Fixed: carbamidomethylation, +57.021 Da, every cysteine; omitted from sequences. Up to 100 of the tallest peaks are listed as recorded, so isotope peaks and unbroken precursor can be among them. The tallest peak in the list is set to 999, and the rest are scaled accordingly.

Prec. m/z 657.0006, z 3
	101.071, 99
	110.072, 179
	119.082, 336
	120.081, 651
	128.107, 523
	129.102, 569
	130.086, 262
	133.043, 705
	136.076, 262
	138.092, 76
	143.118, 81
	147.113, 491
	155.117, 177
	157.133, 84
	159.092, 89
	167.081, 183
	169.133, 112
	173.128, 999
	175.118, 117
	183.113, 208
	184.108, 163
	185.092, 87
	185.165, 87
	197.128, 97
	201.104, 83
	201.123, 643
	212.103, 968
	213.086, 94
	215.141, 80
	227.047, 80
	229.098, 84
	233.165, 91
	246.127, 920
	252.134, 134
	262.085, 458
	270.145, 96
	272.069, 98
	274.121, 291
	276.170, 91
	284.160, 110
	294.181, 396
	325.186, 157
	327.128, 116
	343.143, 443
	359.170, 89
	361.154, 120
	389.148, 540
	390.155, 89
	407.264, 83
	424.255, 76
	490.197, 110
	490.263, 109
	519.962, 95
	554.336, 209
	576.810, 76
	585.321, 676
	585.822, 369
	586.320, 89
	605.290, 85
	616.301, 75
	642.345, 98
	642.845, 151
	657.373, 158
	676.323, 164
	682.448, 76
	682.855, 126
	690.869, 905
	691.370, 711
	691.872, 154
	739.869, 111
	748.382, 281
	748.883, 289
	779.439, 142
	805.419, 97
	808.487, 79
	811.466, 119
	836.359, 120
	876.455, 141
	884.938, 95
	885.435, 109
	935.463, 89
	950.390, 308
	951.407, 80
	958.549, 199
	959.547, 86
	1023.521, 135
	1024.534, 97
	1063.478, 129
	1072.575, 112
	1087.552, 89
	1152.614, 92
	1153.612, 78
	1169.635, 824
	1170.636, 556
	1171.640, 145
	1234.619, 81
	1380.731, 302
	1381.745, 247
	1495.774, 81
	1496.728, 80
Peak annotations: 147.11 y1, 294.18 y2, 407.26 y3, 554.34 y4, 811.47 y6, 958.55 y7, 1072.58 y8, 1169.64 y9, 585.32 y9++, 642.35 y10++, 1380.73 y11, 690.87 y11++, 1495.77 y12, 748.38 y12++, 884.94 y14++, 935.46 y15++, 201.12 b2, 361.15 b3, 129.10 y1-H2O, 130.09 y1-NH3, 276.17 y2-H2O, 1152.61 y9-NH3, 576.81 y9-NH3++, 739.87 y12-NH3++, 183.11 b2-H2O, 343.14 b3-H2O, 173.13 a2, 184.11 int. PN-CO, 185.09 int. DP-CO, 212.10 int. PN, 213.09 int. DP, 246.13 int. CI-CO, 262.09 int. TC, 274.12 int. CI, 327.13 int. DPN, 359.17 int. PNF, 389.15 int. CID, 490.20 int. TCID, 120.08 imm F, 133.04 imm C(cam), 390.16 int. CID M+1, 585.82 y9++ M+1, 586.32 y9++ M+2, 642.85 y10++ M+1, 691.37 y11++ M+1, 691.87 y11++ M+2, 748.88 y12++ M+1, 885.44 y14++ M+1, 959.55 y7 M+1, 1153.61 y9-NH3 M+1, 1170.64 y9 M+1, 1171.64 y9 M+2, 1381.75 y11 M+1
First choice: VTCIDPNPNFEKFLFK
Estimated confidence: 99%
PTMs: only the fixed ones | Chemical formula: C92H137N21O25S | Calculated mass: 1967.9815 Da | Precursor mass error: -0.8 ppm | Intensity explained: 74% | Bonds covered: 14 of 15 | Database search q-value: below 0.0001 | Measured neutral mass: 1967.980 Da | Residues the ladder does not order: E11-K12
Apparently also in the isolation window: ISLGLPVGAVINCADNTGAK (3+, m/z 657.35): 490.26 y5, 605.29 y6, 676.32 y7, 808.49 b9, 836.36 y8, 1063.48 y10

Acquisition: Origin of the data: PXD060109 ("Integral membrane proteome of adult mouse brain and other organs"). Sampled organism(s): Mus musculus. Conditions of this sample: genotype: wild type; material: lung; extract: integral membrane fraction (carbonate-extracted); time: adult. Peptides were generated by digestion with trypsin.